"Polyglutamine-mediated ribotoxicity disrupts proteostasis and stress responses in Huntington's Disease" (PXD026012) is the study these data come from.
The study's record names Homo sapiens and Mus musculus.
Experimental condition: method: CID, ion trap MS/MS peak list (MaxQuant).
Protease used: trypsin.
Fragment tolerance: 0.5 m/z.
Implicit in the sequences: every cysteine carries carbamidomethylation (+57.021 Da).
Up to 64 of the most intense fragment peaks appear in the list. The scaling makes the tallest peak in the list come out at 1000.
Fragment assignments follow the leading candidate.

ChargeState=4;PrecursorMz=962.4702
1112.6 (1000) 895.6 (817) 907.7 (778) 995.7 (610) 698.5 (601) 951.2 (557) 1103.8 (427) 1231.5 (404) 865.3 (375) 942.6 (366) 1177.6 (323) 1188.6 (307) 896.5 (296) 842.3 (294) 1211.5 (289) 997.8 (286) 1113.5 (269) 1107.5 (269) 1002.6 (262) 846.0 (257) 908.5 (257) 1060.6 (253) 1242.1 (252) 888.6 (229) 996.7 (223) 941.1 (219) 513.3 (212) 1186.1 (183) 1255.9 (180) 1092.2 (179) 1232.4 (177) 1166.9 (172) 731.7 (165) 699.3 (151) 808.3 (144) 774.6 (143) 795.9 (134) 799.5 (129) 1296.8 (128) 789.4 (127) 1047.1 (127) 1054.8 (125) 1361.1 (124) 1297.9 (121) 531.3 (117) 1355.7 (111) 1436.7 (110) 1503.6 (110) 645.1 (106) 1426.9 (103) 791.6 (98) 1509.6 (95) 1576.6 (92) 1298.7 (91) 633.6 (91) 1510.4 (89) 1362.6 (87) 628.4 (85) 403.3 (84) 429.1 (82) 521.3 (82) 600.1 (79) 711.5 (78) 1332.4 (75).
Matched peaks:
y_7: 698.5
y_10++ +TEL: 521.3
y_15++: 789.4
y_17++ +PD: 895.6
y_19++ +AE: 995.7
y_21++ +SE: 1103.8
y_23++ +SE: 1211.5
y_23+++: 808.3
y_24+++ +L: 846.0
y_25++ +G: 1296.8
y_26++ +A: 1332.4
y_26+++: 888.6
y_27++ +G: 1361.1
y_27+++: 907.7
y_33+++: 1112.6
y_35+++ +DI: 1188.6
b_4: 513.3
b_5 +S: 600.1
b_7 +EL: 842.3
y_18-H2O++: 951.2
b_6-H2O: 711.5
y_30++ or y_14-NH3: 1503.6
y_7 iso1: 699.3
Peptide: [+43.0058]-LQDISELLATGAGLSESEAEPDGDHNITELPQAVAGR, 0.35